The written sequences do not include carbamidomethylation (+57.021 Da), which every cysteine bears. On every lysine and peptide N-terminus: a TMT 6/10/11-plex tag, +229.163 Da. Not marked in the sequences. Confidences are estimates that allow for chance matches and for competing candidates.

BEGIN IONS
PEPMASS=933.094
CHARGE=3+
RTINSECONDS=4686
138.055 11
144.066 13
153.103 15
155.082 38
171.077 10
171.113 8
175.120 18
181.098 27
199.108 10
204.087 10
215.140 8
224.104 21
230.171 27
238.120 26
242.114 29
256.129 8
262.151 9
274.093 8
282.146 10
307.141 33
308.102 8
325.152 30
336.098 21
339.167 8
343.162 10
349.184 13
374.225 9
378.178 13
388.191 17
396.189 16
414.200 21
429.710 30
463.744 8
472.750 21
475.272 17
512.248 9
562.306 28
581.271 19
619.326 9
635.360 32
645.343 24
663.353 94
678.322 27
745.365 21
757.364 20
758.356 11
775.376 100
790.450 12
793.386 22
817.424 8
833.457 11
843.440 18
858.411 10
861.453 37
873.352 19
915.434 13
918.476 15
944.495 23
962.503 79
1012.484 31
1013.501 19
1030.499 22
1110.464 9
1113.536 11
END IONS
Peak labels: 775.376 y7-H3PO4, 663.353 b5, 962.503 b8, 155.082 PG internal, 861.453 b7, 635.360 a5, 242.114 PGS internal, 562.306 b4, 678.322 y6-H3PO4, 230.171 tag ion, 181.098 TP-H2O internal, 238.120 TPG-H2O internal, 645.343 b5-H2O, 944.495 b8-H2O, 1030.499 y10-H3PO4, 414.200 PGSTA internal, 336.098 T[+79.9663]PG internal, 224.104 PGS-H2O internal, 581.271 y5-H3PO4, 873.352 y7, 175.120 y1, 843.440 b7-H2O, 388.191 y7-H3PO4²⁺, 475.272 b3, 349.184 y3, 833.457 a7, 343.162 TPGS internal, 199.108 TP internal, 1110.464 y10-H2O, 262.151 y2, 512.248 y4, 374.225 b2, 256.129 TPG internal, 171.113 TP-CO internal
Candidates: {"SGTSTPTTPGSTAIT[+79.9663]PGTPPS[+79.9663]YSSR": "moderate, 75%", "SGTSTPTTPGSTAITPGT[+79.9663]PPS[+79.9663]YSSR": "very low, 10%", "SGTSTPTTPGS[+79.9663]TAITPGTPPS[+79.9663]YSSR": "very low, 5%", "SGTSTPTTPGST[+79.9663]AITPGTPPS[+79.9663]YSSR": "very low, 5%"}
These differ only in where the modification sits.
Protein's organism: Mus musculus | Neutral mass: 2796.260 Da

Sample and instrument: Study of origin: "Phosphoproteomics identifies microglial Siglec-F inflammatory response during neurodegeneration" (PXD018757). The sample was obtained from Mus musculus. The sample: method: TMT labelled, phosphopeptide enrichment, LC-MS/MS. The proteins had been digested by trypsin. Peptide fragmentation: HCD.